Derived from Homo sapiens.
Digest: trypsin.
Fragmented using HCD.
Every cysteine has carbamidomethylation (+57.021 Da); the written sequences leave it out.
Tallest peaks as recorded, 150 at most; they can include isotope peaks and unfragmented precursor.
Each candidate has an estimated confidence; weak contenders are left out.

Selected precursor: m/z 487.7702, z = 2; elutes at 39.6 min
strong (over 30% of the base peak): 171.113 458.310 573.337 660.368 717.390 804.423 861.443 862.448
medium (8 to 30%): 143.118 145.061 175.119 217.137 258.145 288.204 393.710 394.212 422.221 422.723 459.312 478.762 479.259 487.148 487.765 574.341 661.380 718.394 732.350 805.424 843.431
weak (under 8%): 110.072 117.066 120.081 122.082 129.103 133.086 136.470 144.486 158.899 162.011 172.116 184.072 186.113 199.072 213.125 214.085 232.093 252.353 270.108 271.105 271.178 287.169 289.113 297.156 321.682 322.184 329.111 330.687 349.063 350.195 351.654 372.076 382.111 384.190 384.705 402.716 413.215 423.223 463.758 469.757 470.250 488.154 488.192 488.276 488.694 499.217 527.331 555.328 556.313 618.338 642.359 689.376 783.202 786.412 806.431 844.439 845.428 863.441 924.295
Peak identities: y1 = 175.119, y2 = 288.204, y4 = 458.310, y5 = 573.337, y5++ = 287.169, y6 = 660.368, y6++ = 330.687, y7 = 717.390, y8 = 804.423, y8++ = 402.716, y9 = 861.443, b2 = 171.113, b3 = 258.145, y2-NH3 = 271.178, y5-NH3 = 556.313, y6-H2O = 642.359, y6-H2O++ = 321.682, y7-H2O++ = 350.195, y8-H2O = 786.412, y8-H2O++ = 393.710, y9-H2O = 843.431, y9-H2O++ = 422.221, b4-H2O = 297.156, b5-H2O = 384.190, b6-H2O = 499.217, a2 = 143.118, prec-H2O++ = 478.762, prec++ = 487.765, internal-GS-CO = 117.066, internal-GS = 145.061, internal-SGS-H2O = 214.085, internal-SGS = 232.093, internal-GSGS = 289.113, b2 13C = 172.116, y6-H2O++ 13C = 322.184, y8-H2O++ 13C = 394.212, y9-H2O++ 13C = 422.723, y9-H2O++ 13C2 = 423.223, y4 13C = 459.312, prec-H2O++ 13C = 479.259, y5 13C = 574.341, y7 13C = 718.394, y8 13C = 805.424, y8 13C2 = 806.431, y9-H2O 13C = 844.439, y9 13C = 862.448
Sequence: LGSGSN[Deamidated]GLLR
Confidence: 0.99
Calculated mass: 973.5193 Da
Precursor mass error: +6.8 ppm
Measured neutral mass: 973.526 Da
Residues whose order the peaks leave open: G7-L8